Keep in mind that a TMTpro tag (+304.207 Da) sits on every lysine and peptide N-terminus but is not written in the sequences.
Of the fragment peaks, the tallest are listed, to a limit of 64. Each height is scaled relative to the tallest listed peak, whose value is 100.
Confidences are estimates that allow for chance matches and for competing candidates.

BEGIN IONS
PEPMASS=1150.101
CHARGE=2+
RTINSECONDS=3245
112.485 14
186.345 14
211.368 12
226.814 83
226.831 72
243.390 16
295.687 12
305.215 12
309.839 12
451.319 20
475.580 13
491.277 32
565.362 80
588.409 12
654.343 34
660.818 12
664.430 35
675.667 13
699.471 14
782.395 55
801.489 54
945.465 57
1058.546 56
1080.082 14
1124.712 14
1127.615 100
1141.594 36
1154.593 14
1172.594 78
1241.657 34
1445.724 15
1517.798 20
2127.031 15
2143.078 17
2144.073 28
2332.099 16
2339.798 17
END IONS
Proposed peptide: GEYQYLNPNDHVNK
Confidence: high
PTMs: only the fixed ones
Chemical formula: C90[13C]14H157N23[15N]4O31
Intensity explained: 62%
Cleavages seen: 10 of 13
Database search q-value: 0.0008
Observed mass: 2298.187 Da
Order taken from the database: G1-E2, P8-D10
Interpreted peaks: intact tag 305.215, y1 451.319, b2 491.277, y2 565.362, b3 654.343, y3 664.430, b4 782.395, y4 801.489, b5 945.465, b6 1058.546, y7 1127.615, precursor-NH3^2 1141.594, b7-H2O 1154.593, b7 1172.594, y8 1241.657, y10 1517.798

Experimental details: The digesting enzyme was trypsin. Instrument | Orbitrap Fusion Lumos.